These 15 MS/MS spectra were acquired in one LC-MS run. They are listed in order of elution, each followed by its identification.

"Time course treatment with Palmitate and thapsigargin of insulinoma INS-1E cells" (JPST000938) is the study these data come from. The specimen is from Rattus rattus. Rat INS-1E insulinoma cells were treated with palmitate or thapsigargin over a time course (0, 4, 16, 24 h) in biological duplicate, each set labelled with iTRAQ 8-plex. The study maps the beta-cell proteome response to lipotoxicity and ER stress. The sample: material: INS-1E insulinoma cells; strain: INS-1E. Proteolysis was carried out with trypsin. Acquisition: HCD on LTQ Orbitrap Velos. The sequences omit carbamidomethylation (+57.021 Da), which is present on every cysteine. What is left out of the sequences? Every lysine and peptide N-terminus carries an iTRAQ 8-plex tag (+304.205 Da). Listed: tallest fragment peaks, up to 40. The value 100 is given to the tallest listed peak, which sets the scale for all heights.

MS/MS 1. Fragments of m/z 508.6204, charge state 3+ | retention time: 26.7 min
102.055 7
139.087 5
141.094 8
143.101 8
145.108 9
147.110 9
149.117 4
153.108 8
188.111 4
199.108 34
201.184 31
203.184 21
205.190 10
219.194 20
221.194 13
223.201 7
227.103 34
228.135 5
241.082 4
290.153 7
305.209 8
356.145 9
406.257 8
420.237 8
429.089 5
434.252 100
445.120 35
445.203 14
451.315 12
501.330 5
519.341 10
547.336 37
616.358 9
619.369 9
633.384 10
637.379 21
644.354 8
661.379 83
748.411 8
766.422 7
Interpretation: ELNPEEGK
How sure: 99%
Modified residues: only the fixed ones
Bonds covered: 6 of 7
From protein: Microtubule-actin cross-linking factor 1 (Macf1, D3ZHV2)
Order taken from the database: E6-G7
Annotated peaks: 102.055 (immonium E), 199.108 (int. PE-CO), 227.103 (int. PE), 228.135 (int. LN), 305.209 (intact tag), 356.145 (int. PEE), 406.257 (a1), 434.252 (b1), 451.315 (y1), 519.341 (a2), 547.336 (b2), 619.369 (y3-H2O), 633.384 (a3), 637.379 (y3), 644.354 (b3-NH3), 661.379 (b3), 748.411 (y4-H2O), 766.422 (y4)

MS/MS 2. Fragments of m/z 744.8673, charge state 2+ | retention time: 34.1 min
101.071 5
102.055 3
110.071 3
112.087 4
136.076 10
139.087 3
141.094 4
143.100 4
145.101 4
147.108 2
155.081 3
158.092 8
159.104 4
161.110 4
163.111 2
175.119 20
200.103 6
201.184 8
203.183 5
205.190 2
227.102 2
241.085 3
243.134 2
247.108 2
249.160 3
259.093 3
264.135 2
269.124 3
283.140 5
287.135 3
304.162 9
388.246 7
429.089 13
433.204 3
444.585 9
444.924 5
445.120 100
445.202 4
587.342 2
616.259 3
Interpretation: M[+15.9949]AQYLEEER
How sure: 90%
Modified residues: oxidation on M1
Bonds covered: 3 of 8
Order taken from the database: M1-E6
Annotated peaks: 101.071 (immonium Q), 102.055 (immonium E), 112.087 (immonium R-NH3), 136.076 (immonium Y), 158.092 (y1-NH3), 175.119 (y1), 287.135 (y2-NH3), 304.162 (y2), 433.204 (y3), 587.342 (b3-CH4SO)

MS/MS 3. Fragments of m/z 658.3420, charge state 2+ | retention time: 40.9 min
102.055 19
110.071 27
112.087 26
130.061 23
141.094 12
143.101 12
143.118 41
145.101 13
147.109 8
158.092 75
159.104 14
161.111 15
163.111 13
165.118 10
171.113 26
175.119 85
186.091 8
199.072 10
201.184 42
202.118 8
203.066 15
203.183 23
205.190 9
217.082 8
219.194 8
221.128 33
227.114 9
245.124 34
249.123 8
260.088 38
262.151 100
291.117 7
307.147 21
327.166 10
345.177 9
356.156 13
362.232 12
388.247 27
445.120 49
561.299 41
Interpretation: TFSDGLESR
How sure: 90%
Modified residues: only the fixed ones
Bonds covered: 3 of 8
Order taken from the database: T1-D4, G5-E7
Annotated peaks: 102.055 (immonium E), 112.087 (immonium R-NH3), 158.092 (y1-NH3), 175.119 (y1), 245.124 (y2-NH3), 260.088 (int. SDG), 262.151 (y2), 561.299 (y5)

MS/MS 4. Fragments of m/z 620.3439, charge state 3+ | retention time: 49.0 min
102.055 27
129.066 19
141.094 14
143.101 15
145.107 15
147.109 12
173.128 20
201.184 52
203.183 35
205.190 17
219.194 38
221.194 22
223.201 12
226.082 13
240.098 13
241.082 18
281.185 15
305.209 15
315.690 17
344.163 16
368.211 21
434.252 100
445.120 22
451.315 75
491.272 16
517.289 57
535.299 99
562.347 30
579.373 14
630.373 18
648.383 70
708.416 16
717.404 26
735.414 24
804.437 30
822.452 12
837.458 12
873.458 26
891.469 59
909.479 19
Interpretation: ETLSSSLEEQK
How sure: 99%
Modified residues: only the fixed ones
Bonds covered: 10 of 10
Order taken from the database: none
Annotated peaks: 102.055 (immonium E), 305.209 (intact tag), 434.252 (b1), 451.315 (y1), 517.289 (b2-H2O), 535.299 (b2), 562.347 (y2-NH3), 579.373 (y2), 630.373 (b3-H2O), 648.383 (b3), 708.416 (y3), 717.404 (b4-H2O), 735.414 (b4), 804.437 (b5-H2O), 822.452 (b5), 837.458 (y4), 891.469 (b6-H2O), 909.479 (b6)

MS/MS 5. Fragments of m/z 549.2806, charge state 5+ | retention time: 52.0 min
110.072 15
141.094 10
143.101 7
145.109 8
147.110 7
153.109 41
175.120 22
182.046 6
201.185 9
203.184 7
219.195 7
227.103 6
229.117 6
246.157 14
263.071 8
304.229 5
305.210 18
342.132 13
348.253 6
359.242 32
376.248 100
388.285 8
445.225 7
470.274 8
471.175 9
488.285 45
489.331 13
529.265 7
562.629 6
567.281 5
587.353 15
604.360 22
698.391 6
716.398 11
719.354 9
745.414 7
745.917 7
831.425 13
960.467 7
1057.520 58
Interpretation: ALDM[+15.9949]SYDHKPEDEVELAR
How sure: 99%
Modified residues: oxidation on M4
Bonds covered: 13 of 17
From protein: Protein phosphatase 1G (Ppm1g, F1LNI5)
Order taken from the database: M4-H8
Annotated peaks: 110.072 (immonium H), 175.120 (y1), 227.103 (int. PE), 229.117 (int. LD), 246.157 (y2), 263.071 (int. DM[+15.9949]), 305.210 (intact tag), 342.132 (int. PED), 348.253 (a1), 359.242 (y3), 376.248 (b1), 470.274 (y4-H2O), 471.175 (int. PEDE), 488.285 (y4), 489.331 (b2), 529.265 (y9++), 562.629 (b9+++), 587.353 (y5), 604.360 (b3), 698.391 (y6-H2O), 716.398 (y6), 719.354 (b13+++), 745.414 (y10++), 745.917 (y10++ 13C), 831.425 (y7), 960.467 (y8), 1057.520 (y9)

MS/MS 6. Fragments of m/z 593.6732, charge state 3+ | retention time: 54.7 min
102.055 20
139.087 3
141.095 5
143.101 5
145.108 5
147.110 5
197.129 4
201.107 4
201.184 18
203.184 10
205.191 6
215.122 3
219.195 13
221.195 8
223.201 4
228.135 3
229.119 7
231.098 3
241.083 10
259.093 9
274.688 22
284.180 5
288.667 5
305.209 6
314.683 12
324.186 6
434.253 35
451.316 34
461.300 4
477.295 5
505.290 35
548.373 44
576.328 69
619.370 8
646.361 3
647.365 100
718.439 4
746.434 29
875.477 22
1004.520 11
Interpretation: EAAAVEELNPK
How sure: 99%
Modified residues: only the fixed ones
Bonds covered: 9 of 10
From protein: Nucleosome assembly protein 1-like 4 (Nap1l4, Q5U2Z3)
Order taken from the database: L8-N9
Annotated peaks: 102.055 (immonium E), 228.135 (int. LN), 229.119 (int. VE), 231.098 (int. EE-CO), 241.083 (int. EE-H2O), 259.093 (int. EE), 274.688 (y2++), 305.209 (intact tag), 434.253 (b1), 451.316 (y1), 477.295 (a2), 505.290 (b2), 548.373 (y2), 576.328 (b3), 619.370 (a4), 647.365 (b4), 718.439 (a5), 746.434 (b5), 875.477 (b6), 1004.520 (b7)

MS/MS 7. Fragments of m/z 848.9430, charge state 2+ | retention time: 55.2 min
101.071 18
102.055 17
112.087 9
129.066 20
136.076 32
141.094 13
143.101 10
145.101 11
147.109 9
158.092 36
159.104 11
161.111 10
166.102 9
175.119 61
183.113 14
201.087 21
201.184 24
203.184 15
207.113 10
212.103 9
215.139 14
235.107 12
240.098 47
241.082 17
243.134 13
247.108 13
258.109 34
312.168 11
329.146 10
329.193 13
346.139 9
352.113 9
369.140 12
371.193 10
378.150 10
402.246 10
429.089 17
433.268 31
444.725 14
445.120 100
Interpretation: QYAEQELEQVR
How sure: 90%
Modified residues: only the fixed ones
Bonds covered: 3 of 10
From protein: Stromal interaction molecule 2 (Stim2, A0A8I6A6S4)
Order taken from the database: Y2-E8, Q9-V10
Annotated peaks: 101.071 (immonium Q), 102.055 (immonium E), 112.087 (immonium R-NH3), 136.076 (immonium Y), 158.092 (y1-NH3), 175.119 (y1), 329.146 (int. AEQ), 371.193 (int. QEL), 402.246 (y3), 433.268 (b1)

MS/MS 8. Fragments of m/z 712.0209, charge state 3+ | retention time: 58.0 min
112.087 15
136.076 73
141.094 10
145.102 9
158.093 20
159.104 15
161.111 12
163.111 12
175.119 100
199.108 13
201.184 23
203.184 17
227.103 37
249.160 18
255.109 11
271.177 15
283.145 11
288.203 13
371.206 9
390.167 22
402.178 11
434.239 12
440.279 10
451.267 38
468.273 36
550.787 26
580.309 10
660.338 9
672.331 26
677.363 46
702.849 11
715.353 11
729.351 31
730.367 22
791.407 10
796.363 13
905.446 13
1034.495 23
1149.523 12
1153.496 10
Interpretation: YFDRVDENNPEYLR
How sure: 99%
Modified residues: only the fixed ones
Bonds covered: 11 of 13
From protein: Alpha-adducin (Add1, Q63028)
Order taken from the database: F2-D3, R4-V5
Annotated peaks: 112.087 (immonium R-NH3), 136.076 (immonium Y), 158.093 (y1-NH3), 175.119 (y1), 199.108 (int. PE-CO), 227.103 (int. PE), 271.177 (y2-NH3), 288.203 (y2), 371.206 (int. DRV), 390.167 (int. PEY), 434.239 (y3-NH3), 440.279 (a1), 451.267 (y3), 468.273 (b1), 550.787 (b6++), 580.309 (y4), 660.338 (y5-NH3), 672.331 (b8++), 677.363 (y5), 702.849 (y11++), 729.351 (b9++), 730.367 (b3), 791.407 (y6), 905.446 (y7), 1034.495 (y8), 1149.523 (y9)

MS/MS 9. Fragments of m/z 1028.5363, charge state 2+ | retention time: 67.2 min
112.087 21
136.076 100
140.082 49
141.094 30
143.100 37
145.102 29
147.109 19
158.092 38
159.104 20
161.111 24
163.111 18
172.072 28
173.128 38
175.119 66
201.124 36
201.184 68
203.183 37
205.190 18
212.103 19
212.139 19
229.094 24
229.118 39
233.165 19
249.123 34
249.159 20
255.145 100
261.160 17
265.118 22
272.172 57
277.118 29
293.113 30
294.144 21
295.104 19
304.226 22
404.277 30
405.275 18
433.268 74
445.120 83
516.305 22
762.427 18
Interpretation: QTVEFLYEENGGIPR
How sure: 90%
Modified residues: only the fixed ones
Bonds covered: 4 of 14
From protein: HECT domain E3 ubiquitin protein ligase 4 (Hectd4, A0A8I5ZZM0)
Order taken from the database: T2-E4, F5-I13
Annotated peaks: 112.087 (immonium R-NH3), 136.076 (immonium Y), 158.092 (y1-NH3), 175.119 (y1), 229.094 (int. NGG), 255.145 (y2-NH3), 272.172 (y2), 405.275 (a1), 433.268 (b1), 516.305 (b2-H2O), 762.427 (b4)

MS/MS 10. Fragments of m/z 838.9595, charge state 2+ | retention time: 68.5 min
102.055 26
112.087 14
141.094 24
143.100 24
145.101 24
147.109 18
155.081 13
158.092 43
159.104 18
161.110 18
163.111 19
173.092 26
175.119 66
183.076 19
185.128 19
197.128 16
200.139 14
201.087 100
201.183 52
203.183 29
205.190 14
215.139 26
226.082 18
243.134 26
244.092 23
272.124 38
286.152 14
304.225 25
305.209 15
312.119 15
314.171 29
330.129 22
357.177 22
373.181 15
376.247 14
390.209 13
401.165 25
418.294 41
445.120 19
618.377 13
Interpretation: IAEAEIENLSGAR
How sure: 90%
Modified residues: only the fixed ones
Bonds covered: 4 of 12
Order taken from the database: A2-E3, A4-L9, S10-A12
Annotated peaks: 102.055 (immonium E), 112.087 (immonium R-NH3), 158.092 (y1-NH3), 175.119 (y1), 272.124 (int. AEA), 286.152 (y3-NH3), 305.209 (intact tag), 312.119 (int. EAE-H2O), 314.171 (int. AEI), 330.129 (int. EAE), 357.177 (int. IEN), 373.181 (y4-NH3), 390.209 (y4), 401.165 (int. AEAE), 418.294 (b1), 618.377 (b3)

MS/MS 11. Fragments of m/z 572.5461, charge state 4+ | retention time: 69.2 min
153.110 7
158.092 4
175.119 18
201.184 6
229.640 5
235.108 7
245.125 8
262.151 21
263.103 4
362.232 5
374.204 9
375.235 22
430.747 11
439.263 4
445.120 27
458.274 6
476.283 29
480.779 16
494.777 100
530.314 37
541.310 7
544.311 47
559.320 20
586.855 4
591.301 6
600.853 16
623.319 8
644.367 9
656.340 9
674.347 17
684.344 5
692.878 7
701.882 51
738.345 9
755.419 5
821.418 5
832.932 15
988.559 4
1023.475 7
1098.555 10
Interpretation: GGGDRLQVISDFDM[+15.9949]TLSR
How sure: 99%
Modified residues: oxidation on M14
Bonds covered: 15 of 17
Order taken from the database: M14-T15
Annotated peaks: 158.092 (y1-NH3), 175.119 (y1), 229.640 (y4-H2O++), 235.108 (int. DF-CO), 245.125 (y2-NH3), 262.151 (y2), 263.103 (int. DF), 362.232 (b1), 374.204 (b5++), 375.235 (y3), 430.747 (b6++), 458.274 (y4-H2O), 476.283 (b3), 494.777 (b7++), 544.311 (b8++), 559.320 (y5-CH4SO), 591.301 (b4), 600.853 (b9++), 623.319 (y5), 644.367 (b10++), 674.347 (y6-CH4SO), 692.878 (b11-H2O++), 701.882 (b11++), 738.345 (y6), 821.418 (y7-CH4SO), 832.932 (b13++), 988.559 (b7), 1023.475 (y9-CH4SO)

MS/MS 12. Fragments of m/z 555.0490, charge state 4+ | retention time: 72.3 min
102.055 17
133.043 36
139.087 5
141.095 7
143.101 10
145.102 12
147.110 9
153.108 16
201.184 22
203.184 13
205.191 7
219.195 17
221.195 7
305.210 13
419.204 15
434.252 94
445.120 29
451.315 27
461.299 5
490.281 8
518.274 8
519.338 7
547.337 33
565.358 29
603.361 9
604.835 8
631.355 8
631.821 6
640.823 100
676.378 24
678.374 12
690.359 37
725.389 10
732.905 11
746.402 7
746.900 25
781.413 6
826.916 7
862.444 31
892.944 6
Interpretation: ELEADFRDVLCNK
How sure: 99%
Modified residues: only the fixed ones
Bonds covered: 10 of 12
From protein: Conserved oligomeric Golgi complex subunit 4 (Cog4, A6IZ72)
Order taken from the database: A4-D5, R7-D8
Annotated peaks: 102.055 (immonium E), 133.043 (immonium C(cam)), 305.210 (intact tag), 419.204 (int. DFR), 434.252 (b1), 451.315 (y1), 518.274 (y6-NH3++), 519.338 (a2), 547.337 (b2), 565.358 (y2), 604.835 (y7++), 631.821 (b8-H2O++), 640.823 (b8++), 676.378 (b3), 678.374 (y8++), 690.359 (b9++), 725.389 (y3), 746.900 (b10++), 826.916 (b11++), 862.444 (b5)

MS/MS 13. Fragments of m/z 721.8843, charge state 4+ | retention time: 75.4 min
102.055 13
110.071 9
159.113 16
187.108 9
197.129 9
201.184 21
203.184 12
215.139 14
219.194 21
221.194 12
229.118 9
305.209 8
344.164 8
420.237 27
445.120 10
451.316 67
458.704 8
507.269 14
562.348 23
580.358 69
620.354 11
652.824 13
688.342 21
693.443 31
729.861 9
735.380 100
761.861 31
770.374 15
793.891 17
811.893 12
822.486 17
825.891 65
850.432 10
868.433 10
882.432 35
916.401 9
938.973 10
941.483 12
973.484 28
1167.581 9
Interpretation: DSLDPSFTHAM[+15.9949]QLLSVEIEK
How sure: 99%
Modified residues: oxidation on M11
Bonds covered: 15 of 19
From protein: KH domain-containing, RNA-binding, signal transduction-associated protein 1 (Khdrbs1, Q91V33)
Order taken from the database: P5-T8, S15-V16
Annotated peaks: 102.055 (immonium E), 110.071 (immonium H), 159.113 (int. SV-CO), 187.108 (int. SV), 229.118 (int. LD), 305.209 (intact tag), 420.237 (b1), 451.316 (y1), 507.269 (b2), 562.348 (y2-H2O), 580.358 (y2), 620.354 (b3), 652.824 (b9++), 688.342 (b10++), 693.443 (y3), 735.380 (b4), 761.861 (b11++), 822.486 (y4), 825.891 (b12++), 882.432 (b13++), 938.973 (b14++), 973.484 (b15-H2O++), 1167.581 (b8)

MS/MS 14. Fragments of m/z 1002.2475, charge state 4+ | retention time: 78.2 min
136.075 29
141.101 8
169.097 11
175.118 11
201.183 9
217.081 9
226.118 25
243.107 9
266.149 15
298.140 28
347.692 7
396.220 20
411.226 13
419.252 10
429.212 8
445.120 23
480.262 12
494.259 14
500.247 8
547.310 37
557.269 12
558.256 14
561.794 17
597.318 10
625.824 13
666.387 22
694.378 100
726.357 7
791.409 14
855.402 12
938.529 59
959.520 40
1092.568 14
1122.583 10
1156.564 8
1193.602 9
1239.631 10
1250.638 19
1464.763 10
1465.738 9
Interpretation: NQFPPAYAGISEVNQPAELM[+15.9949]PQFSTIEYM[+15.9949]IQR
How sure: 90%
Modified residues: oxidation on M20 and oxidation on M29
Bonds covered: 11 of 31
Order taken from the database: P4-A6, I10-F23, S24-I26, Y28-Q31
Annotated peaks: 136.075 (immonium Y), 141.101 (int. PA-CO), 169.097 (int. PA), 175.118 (y1), 217.081 (int. SE), 226.118 (int. QP), 243.107 (int. NQ), 266.149 (int. PPA), 298.140 (int. PAE), 411.226 (int. PAEL), 419.252 (b1), 429.212 (int. PPAY), 500.247 (int. PPAYA), 547.310 (b2), 557.269 (int. PPAYAG), 558.256 (int. PAELM[+15.9949]), 666.387 (a3), 694.378 (b3), 726.357 (y5), 791.409 (y6-CH4SO), 855.402 (y6), 959.520 (b6), 1092.568 (y9-CH4SO), 1122.583 (b7), 1156.564 (y9), 1193.602 (b8), 1239.631 (y10-CH4SO), 1250.638 (b9)

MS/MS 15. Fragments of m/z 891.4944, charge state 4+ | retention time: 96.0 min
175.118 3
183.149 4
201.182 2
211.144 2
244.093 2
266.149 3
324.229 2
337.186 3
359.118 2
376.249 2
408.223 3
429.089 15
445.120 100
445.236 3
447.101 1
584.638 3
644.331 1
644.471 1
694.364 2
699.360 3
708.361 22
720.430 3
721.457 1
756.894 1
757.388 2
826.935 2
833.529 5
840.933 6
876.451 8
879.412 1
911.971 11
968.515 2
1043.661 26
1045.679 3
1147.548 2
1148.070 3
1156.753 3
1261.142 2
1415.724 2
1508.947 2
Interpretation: AQEARPEGGSQPPAAAIGADDLLPILSFVVLR
How sure: 90%
Modified residues: only the fixed ones
Bonds covered: 14 of 31
From protein: Similar to chromosome 16 open reading frame 7 (Predicted), isoform CRA_a (Vps9d1, A6IZX4)
Order taken from the database: Q2-S10, P13-A14, G18-D21, P24-I25, S27-L31
Annotated peaks: 175.118 (y1), 244.093 (int. EGG), 266.149 (int. PPA), 324.229 (int. LLP), 337.186 (int. PPAA), 359.118 (int. GADD), 376.249 (b1), 408.223 (int. PPAAA), 644.331 (b10++), 699.360 (b11-H2O++), 708.361 (b11++), 720.430 (y6), 756.894 (b12++), 833.529 (y7), 840.933 (b14++), 876.451 (b15++), 911.971 (b16++), 968.515 (b17++), 1043.661 (y9), 1147.548 (b21++), 1156.753 (y10), 1415.724 (b11)